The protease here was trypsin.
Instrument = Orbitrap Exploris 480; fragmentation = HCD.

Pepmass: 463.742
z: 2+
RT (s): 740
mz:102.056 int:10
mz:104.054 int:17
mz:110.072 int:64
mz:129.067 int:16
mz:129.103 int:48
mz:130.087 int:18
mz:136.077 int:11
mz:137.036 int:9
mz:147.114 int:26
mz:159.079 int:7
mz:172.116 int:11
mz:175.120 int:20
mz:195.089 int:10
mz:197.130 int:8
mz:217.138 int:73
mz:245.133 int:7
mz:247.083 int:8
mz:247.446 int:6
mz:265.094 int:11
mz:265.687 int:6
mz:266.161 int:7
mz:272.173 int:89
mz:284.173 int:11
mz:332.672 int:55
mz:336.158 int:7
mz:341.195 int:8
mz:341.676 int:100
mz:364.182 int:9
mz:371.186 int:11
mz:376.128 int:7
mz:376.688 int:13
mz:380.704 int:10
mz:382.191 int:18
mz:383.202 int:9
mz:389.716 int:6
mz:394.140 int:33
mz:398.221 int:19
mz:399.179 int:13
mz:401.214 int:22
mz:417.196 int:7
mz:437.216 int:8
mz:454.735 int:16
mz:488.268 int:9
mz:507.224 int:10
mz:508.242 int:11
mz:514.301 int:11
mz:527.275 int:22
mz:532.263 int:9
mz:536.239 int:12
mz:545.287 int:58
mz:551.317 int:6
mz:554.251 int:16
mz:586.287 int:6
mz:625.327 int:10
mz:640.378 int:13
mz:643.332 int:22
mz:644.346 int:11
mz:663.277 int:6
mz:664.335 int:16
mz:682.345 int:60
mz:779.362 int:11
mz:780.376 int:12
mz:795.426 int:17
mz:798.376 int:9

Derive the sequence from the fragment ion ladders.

Since the precursor at m/z 463.742 has charge 2+, its neutral mass is 925.469 Da.

The y ladder begins at 19.018 (water plus a proton) and is read from the C-terminus:
y1 147.114: +128.096 = K
y2 284.173: +137.059 = H
y3 341.195: +57.022 = G
y4 488.268: +147.073 = F
y5 545.287: +57.019 = G
y6 682.345: +137.058 = H
y7 795.426: +113.081 = L/I
From the final y ion to the full peptide (MH+): 131.05 = M

From the N-terminus, the b series, with one proton (1.007) as its origin:
b2 245.133: +244.126 = a gap, perhaps F + P, or L/I + M
b3 382.191: +137.058 = H
b5 586.287: +204.096 = a gap, perhaps F + G
b7 780.376: +194.089 = a gap, perhaps G + H, or P + P
(MH+ - H2O) less the final b ion: 128.09 = K

The spectrum is assigned to MLHGFGHK, calculated mass 925.459 Da. The ladders do not distinguish L from I.

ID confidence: 90%
Peak labels: imm M at 104.054, imm H at 110.072, y1-H2O at 129.103, y1-NH3 at 130.087, y1 at 147.114, internal-HG at 195.089, a2 at 217.138, b2 at 245.133, y2-H2O at 266.161, y2 at 284.173, y3 at 341.195, y6++ at 341.676, b3-H2O at 364.182, b3 at 382.191, y7++ at 398.221, internal-HGFG at 399.179, p-H2O++ at 454.735, y4 at 488.268, y5 at 545.287, b5 at 586.287, y6 at 682.345, b7 at 780.376, y7 at 795.426